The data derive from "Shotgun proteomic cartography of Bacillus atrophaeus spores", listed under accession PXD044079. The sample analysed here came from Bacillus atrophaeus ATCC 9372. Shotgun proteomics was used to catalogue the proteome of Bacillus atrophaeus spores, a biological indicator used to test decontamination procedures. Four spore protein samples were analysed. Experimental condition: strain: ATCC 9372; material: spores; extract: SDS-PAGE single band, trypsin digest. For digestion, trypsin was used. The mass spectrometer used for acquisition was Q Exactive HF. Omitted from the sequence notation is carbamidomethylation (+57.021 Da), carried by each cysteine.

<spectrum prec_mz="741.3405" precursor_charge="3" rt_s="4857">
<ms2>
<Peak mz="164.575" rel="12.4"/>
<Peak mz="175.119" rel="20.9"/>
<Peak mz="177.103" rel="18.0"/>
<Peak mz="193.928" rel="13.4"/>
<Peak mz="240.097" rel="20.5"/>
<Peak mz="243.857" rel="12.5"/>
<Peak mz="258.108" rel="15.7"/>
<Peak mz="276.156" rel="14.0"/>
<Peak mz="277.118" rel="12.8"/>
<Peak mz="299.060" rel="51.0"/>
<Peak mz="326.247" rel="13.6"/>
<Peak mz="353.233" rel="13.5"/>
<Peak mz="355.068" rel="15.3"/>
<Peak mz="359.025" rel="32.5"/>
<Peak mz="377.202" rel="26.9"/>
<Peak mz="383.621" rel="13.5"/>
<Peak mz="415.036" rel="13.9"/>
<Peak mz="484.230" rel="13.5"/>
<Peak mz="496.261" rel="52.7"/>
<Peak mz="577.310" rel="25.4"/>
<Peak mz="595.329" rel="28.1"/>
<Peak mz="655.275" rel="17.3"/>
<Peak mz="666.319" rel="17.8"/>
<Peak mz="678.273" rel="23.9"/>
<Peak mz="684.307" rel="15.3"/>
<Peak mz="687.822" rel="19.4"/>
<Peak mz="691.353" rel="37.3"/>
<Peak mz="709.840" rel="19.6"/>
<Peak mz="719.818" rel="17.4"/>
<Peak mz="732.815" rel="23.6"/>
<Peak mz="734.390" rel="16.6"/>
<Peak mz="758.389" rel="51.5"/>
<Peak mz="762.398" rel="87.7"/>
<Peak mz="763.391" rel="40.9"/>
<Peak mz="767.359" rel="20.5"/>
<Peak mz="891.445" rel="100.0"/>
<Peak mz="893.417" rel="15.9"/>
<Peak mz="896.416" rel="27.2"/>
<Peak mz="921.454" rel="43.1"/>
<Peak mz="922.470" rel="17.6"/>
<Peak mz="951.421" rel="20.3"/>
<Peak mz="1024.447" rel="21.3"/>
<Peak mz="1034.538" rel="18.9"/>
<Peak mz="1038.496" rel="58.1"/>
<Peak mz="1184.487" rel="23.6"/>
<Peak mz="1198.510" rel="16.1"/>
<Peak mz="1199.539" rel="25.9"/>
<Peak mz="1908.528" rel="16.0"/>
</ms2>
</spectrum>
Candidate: KFNEFTEQCFEANSLTEK (0.99)
Modified residues: only the fixed ones
Elemental formula: C97H144N24O34S
Theoretical neutral mass: 2220.9997 Da
Precursor mass error: -0.0 ppm
Intensity explained: 41%
Taxon: Bacillus atrophaeus
Residues whose order the peaks leave open: K1-F5, S14-L15, E17-K18
Ion assignments: 276.156 [y2]; 377.202 [y3]; 577.310 [y5]; 655.275 [y11-NH3^2]; 666.319 [b5]; 691.353 [y6]; 719.818 [y12-NH3^2]; 762.398 [y7]; 767.359 [b6]; 891.445 [y8]; 896.416 [b7]; 1024.447 [b8]; 1038.496 [y9]; 1184.487 [b9]; 1198.510 [y10]